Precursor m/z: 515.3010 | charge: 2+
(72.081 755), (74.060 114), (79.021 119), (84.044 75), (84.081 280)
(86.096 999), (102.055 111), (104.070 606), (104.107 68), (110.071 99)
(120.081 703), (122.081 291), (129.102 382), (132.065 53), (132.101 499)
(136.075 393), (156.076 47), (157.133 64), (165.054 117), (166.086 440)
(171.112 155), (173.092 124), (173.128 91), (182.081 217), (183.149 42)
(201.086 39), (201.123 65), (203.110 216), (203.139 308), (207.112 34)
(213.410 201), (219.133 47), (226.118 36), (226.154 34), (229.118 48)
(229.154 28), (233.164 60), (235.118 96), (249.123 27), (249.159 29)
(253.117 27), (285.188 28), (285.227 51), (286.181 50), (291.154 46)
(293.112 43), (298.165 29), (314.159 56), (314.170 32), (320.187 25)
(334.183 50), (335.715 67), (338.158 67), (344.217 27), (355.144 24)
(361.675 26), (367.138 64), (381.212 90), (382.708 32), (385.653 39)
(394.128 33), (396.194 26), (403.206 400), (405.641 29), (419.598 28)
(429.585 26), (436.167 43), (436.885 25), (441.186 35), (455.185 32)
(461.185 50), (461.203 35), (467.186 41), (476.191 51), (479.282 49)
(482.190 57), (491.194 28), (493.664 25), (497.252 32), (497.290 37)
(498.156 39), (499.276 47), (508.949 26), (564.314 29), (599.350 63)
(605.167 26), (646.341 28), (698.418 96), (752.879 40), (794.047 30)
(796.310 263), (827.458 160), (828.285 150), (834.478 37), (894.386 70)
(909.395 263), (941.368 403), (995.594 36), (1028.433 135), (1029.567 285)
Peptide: TVRELVEAL
P(correct): 0.90
Could also be: none found
Molecular formula: C45H80N12O15 | Precursor mass error: +0.8 ppm | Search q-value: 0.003 | Source protein: Nuclear factor NF-kappa-B p105 subunit (NFKB1, P19838) | Location: 868-876 | Protein's organism: Homo sapiens | Neutral mass: 1028.587 Da
Assigned peaks: 132.10 = y1, 203.14 = y2, 201.12 = b2, 599.35 = b5, 698.42 = b6, 827.46 = b7, 314.17 = y3-H2O, 74.06 = a1, 173.13 = a2, 72.08 = imm V, 84.04 = imm E-H2O, 86.10 = imm L/I, 102.06 = imm E

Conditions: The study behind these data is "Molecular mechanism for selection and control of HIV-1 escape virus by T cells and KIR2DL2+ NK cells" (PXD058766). The study covers Homo sapiens and Human immunodeficiency virus 1. Sample details: strain: CD4.221-C*12:02; material: B lymphoblastoid cells; treatment: HIV-1 NL4-3 infection; genotype: virus wild type; time: 3 days post infection; extract: HLA class I peptides (W6/32 immunoprecipitation); fraction: odd fraction pool. No protease step here; the peptides were measured undigested. Instrument | Q Exactive HF.